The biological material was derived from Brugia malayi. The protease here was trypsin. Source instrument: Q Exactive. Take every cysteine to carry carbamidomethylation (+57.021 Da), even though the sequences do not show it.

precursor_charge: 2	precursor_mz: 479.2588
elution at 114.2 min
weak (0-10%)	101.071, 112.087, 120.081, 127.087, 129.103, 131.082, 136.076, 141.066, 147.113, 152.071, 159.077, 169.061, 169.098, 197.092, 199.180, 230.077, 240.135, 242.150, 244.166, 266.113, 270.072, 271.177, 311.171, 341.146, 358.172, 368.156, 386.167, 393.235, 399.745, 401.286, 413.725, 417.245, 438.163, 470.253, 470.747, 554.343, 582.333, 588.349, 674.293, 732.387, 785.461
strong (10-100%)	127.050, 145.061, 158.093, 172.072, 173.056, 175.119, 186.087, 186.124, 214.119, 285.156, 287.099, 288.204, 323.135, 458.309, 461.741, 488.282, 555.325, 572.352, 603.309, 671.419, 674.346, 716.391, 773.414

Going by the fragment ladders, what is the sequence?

Since the precursor at m/z 479.2588 has charge 2+, its neutral mass is 956.503 Da.

y series, reading in from the C-terminus, initial value water plus a proton (19.018):
y1 175.119: +156.101 = R
y2 288.204: +113.085 = L/I
y3 401.286: +113.082 = L/I
y4 458.309: +57.023 = G
y5 572.352: +114.043 = N
y6 671.419: +99.067 = V
y7 785.461: +114.042 = N
From the final y ion to the full peptide (MH+): 172.05 = possibly D + G (order not shown)

b ions read from the N-terminal end; the starting point is a proton (1.007):
b2 173.056: +172.049 = possibly D + G (order not shown)
b3 287.099: +114.043 = N
b4 386.167: +99.068 = V

These steps get as far as [gap 172.049]NVNGLLR, leaving the gaps open. Read L as L or I.

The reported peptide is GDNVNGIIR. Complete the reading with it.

Gap 172.049 -> GD (172.048)
Its calculated mass is 956.504 Da, and the precursor gives 956.503.

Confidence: 99%
Annotated peaks: 112.087 (Imm-R-NH3), 145.061 (a2), 158.093 (y1-NH3), 172.072 (int(NG)), 173.056 (b2), 175.119 (y1), 186.124 (int(NV-CO)), 214.119 (int(NV)), 230.077 (int(DN)), 270.072 (b3-NH3), 271.177 (y2-NH3), 287.099 (b3), 288.204 (y2), 358.172 (a4), 368.156 (b4-H2O), 386.167 (b4), 393.235 (y7(2+)), 401.286 (y3), 458.309 (y4), 470.253 (p-H2O(2+)), 470.747 (p-NH3(2+)), 555.325 (y5-NH3), 572.352 (y5), 671.419 (y6), 785.461 (y7)
Likely interfering peptide: ANVADALER, 2+, precursor 479.75. Ions: 186.087 (b2), 285.156 (b3), 417.245 (y3), 488.282 (y4), 603.309 (y5), 674.346 (y6), 773.414 (y7)